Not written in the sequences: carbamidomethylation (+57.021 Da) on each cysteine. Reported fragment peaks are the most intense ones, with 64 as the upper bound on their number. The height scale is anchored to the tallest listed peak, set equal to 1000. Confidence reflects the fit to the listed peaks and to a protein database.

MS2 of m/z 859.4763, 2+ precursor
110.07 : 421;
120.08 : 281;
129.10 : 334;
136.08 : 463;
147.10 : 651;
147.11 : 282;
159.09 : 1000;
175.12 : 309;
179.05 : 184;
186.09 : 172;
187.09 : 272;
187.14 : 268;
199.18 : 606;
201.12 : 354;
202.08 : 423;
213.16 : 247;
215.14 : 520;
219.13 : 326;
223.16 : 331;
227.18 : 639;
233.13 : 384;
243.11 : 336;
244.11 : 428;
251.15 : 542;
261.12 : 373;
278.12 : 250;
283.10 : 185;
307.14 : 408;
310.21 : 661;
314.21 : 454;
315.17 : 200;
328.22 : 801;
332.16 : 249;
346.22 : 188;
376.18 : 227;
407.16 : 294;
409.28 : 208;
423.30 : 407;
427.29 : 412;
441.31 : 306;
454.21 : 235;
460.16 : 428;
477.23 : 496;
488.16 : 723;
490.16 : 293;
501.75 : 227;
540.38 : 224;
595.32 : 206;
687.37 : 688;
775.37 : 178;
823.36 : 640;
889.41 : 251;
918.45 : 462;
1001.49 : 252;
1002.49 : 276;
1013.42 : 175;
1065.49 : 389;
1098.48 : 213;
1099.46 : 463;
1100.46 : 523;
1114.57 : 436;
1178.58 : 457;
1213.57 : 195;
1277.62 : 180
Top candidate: LITLVIM[Oxidation]GSSPITNDK
Estimated confidence: very strong, 99%
Could also be: none found
Calculated mass: 1716.9332 Da
Cleavages seen: 10 of 15
Taxon: Chlamydomonas reinhardtii
Observed mass: 1716.938 Da
Order not shown by the fragments: G8-S10, P11-I12, N14-D15
Fragment assignments:
m/z 328.22: b3
m/z 687.37: y6
m/z 310.21: b3-H2O
m/z 227.18: b2
m/z 199.18: a2
m/z 477.23: y4
m/z 918.45: y9
m/z 1178.58: y11
m/z 314.21: internal-TLV
m/z 1114.57: y11-CH4SO
m/z 427.29: internal-ITLV
m/z 423.30: b4-H2O
m/z 1065.49: y10
m/z 129.10: y1-H2O
m/z 441.31: b4
m/z 147.11: y1
m/z 1002.49: y10-CH4SO iso1
m/z 1001.49: y10-CH4SO
m/z 376.18: y3
m/z 540.38: b5

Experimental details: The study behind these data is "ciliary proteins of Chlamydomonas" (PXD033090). Source species: Chlamydomonas reinhardtii. Experimental condition: strain: 21gr (CC-1690, mt+); genotype: wild type; material: cilia. The proteins had been digested by trypsin. MS instrument: Q Exactive HF | fragmentation: HCD.